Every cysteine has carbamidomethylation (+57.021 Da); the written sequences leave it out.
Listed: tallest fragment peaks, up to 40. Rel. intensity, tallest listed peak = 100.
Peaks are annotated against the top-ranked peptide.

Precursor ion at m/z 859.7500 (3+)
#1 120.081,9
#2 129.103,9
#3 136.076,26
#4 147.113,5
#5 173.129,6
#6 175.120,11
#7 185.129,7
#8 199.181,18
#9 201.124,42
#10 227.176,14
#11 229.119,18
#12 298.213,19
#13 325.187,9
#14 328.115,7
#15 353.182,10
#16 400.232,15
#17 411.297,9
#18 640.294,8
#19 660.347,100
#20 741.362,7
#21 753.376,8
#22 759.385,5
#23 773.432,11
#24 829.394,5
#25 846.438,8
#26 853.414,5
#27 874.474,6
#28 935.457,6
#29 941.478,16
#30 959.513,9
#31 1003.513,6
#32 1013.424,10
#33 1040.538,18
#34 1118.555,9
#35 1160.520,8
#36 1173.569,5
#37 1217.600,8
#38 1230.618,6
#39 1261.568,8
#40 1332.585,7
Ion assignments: 175.120: y1, 400.232: y3, 660.347: y5, 773.432: y6, 874.474: y7, 1003.513: y8, 1118.555: y9, 229.119: b2, 201.124: a2, 640.294: PGEELN internal, 136.076: Imm-Y
Candidate: DIEPGEELNISYVDETLPYPQR
Reliability: 0.90
Chemical formula: C114H173N27O41; Calculated mass: 2576.2282 Da; Mass error: -0.0 ppm; Protein match: SET domain-containing protein (Tb10.6k15.2470, Q38AF8); Residues: 403-424; Organism: Trypanosoma brucei; Neutral mass: 2576.228 Da; Order not fixed by the main ion series: D1-I2, E3-V13, P18-Y19, P20-Q21

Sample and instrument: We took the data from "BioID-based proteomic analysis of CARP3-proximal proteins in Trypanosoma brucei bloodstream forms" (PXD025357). The sample originates from Trypanosoma brucei. The sample: material: cells; time: bloodstream form. The digest was prepared with trypsin. Tandem mass spectra were obtained on Q Exactive. Fragments with a clear isotope pattern were recalculated as singly charged ions.